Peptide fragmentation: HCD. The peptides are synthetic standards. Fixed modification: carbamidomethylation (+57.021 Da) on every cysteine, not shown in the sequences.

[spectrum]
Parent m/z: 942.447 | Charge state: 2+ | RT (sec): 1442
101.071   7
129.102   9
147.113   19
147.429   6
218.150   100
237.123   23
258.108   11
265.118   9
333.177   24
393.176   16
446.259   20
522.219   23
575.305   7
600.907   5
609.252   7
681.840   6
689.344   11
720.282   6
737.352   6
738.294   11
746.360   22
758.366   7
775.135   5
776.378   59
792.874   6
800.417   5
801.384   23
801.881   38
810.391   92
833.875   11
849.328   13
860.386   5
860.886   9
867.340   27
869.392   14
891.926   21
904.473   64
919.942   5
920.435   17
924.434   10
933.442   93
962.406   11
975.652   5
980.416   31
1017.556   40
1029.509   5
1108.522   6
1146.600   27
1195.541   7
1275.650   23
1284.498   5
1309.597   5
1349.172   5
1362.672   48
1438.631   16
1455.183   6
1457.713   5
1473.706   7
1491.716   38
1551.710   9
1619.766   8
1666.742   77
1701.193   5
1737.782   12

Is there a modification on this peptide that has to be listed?
Negative.

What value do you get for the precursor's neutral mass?
In daltons, 1882.879, from (m/z − 1.00728) × 2.

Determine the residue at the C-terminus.
The residue is lysine (K).

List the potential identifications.
TYQESEEIKSNELDAK
Confidence: 99%
Not ruled out: -

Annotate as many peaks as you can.
101.071 → imm(Q)
129.102 → y1-H2O
147.113 → y1
218.150 → y2
237.123 → a2
258.108 → int QE
265.118 → b2
333.177 → y3
393.176 → b3
446.259 → y4
522.219 → b4
575.305 → y5
609.252 → b5
681.840 → y12(2+)
689.344 → y6
720.282 → b6-H2O
737.352 → y13-H2O(2+)
738.294 → b6
746.360 → y13(2+)
758.366 → y7-H2O
776.378 → y7
801.384 → y14-H2O(2+)
801.881 → y14-NH3(2+)
810.391 → y14(2+)
833.875 → b14(2+)
849.328 → b7-H2O
860.386 → b15-H2O(2+)
860.886 → b15-NH3(2+)
867.340 → b7
869.392 → b15(2+)
891.926 → y15(2+)
904.473 → y8
933.442 → p-H2O(2+)
962.406 → b8-H2O
980.416 → b8
1017.556 → y9
1108.522 → b9
1146.600 → y10
1195.541 → b10
1275.650 → y11
1309.597 → b11
1362.672 → y12
1438.631 → b12
1473.706 → y13-H2O
1491.716 → y13
1551.710 → b13
1619.766 → y14
1666.742 → b14
1737.782 → b15

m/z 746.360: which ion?
At m/z 746.360: y13(2+), corresponding to the last 13 residues (ESEEIKSNELDAK), charge 2+.

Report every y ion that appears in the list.
y1, y2, y3, y4, y5, y6, y7, y8, y9, y10, y11, y12, y13, y14 and y15.